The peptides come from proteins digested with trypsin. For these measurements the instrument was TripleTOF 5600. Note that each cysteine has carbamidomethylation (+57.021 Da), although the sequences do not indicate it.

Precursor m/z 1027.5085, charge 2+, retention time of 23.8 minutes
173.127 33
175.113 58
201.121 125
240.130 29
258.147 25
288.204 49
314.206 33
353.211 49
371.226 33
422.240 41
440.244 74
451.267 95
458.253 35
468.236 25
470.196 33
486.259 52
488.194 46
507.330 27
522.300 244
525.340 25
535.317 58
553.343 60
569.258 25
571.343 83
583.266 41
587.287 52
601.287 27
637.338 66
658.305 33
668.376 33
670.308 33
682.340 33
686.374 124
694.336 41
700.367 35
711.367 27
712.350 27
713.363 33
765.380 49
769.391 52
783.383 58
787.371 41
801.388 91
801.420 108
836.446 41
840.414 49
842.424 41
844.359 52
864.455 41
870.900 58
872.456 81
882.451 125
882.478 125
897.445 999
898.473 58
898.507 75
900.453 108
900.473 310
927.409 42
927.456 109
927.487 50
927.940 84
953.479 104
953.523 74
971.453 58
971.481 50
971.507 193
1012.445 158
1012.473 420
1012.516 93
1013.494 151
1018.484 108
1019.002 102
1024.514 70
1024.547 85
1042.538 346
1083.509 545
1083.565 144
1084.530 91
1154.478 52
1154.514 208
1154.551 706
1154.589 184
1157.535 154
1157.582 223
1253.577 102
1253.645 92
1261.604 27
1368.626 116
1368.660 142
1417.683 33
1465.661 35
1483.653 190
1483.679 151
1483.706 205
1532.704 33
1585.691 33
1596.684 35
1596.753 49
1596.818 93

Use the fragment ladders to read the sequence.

The 2+ precursor ion, m/z 1027.5085, has neutral mass 2053.002 Da.

Here is the y series, read from the C-terminus and starting from water plus a proton (19.018):
y2 288.204: +269.186 = a gap, perhaps L/I + R
y3 451.267: +163.063 = Y
y4 522.300: +71.033 = A
y5 637.338: +115.038 = D
y7 897.445: +260.107 = a gap, perhaps L/I + M(+15.99), or P + Y
y8 1012.473: +115.028 = D
y9 1083.509: +71.036 = A
y10 1154.551: +71.042 = A
y ion 1368.626: +214.075 = a stretch that the mass alone does not identify
y ion 1596.753: +228.127 = a gap, perhaps D + L/I, or E + V
Last y ion to MH+: 457.26 = a stretch that the mass alone does not identify

Take a proton (1.007) as the start and read the b series from the N-terminus:
b2 201.121: +200.114 = a gap, perhaps L/I + S, or T + V
b3 314.206: +113.085 = L/I
b4 371.226: +57.020 = G
b5 458.253: +87.027 = S
b6 571.343: +113.090 = L/I
b7 686.374: +115.031 = D
b8 801.388: +115.014 = D
b9 900.473: +99.085 = V
b10 971.507: +71.034 = A
b11 1042.538: +71.031 = A
b12 1157.582: +115.044 = D
b14 1417.683: +260.101 = a gap, perhaps E + M, or L/I + M(+15.99), or P + Y
b15 1532.704: +115.021 = D

Reading, N- to C-terminus: <200.114>LGSLDDVAAD<260.101>DAY<269.186> (unresolved stretches are given as masses). L stands for leucine or isoleucine, which have the same mass.

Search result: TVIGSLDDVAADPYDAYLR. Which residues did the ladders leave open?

Gap 200.114 -> TV (200.116)
Gap 260.101 -> PY (260.116)
Gap 269.186 -> LR (269.185)
Total: 2053.000 Da calculated, 2053.002 Da from the precursor.

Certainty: firm
Annotated peaks: 288.204 = y2+, 451.267 = y3+, 522.300 = y4+, 637.338 = y5+, 897.445 = y7+, 1012.473 = y8+, 1083.509 = y9+, 1154.551 = y10+, 1368.626 = y12+, 1483.679 = y13+, 1596.753 = y14+, 870.900 = y16++, 927.456 = y17++, 201.121 = b2+, 314.206 = b3+, 371.226 = b4+, 458.253 = b5+, 571.343 = b6+, 686.374 = b7+, 801.388 = b8+, 900.473 = b9+, 971.507 = b10+, 1042.538 = b11+, 1157.582 = b12+, 1417.683 = b14+, 1532.704 = b15+, 569.258 = y10-NH3++, 1465.661 = y13-H2O+, 440.244 = b5-H2O+, 553.343 = b6-H2O+, 783.383 = b8-H2O+, 882.451 = b9-H2O+, 953.479 = b10-H2O+, 1024.547 = b11-H2O+, 173.127 = a2+, 1018.484 = p-H2O++, 1019.002 = p-NH3++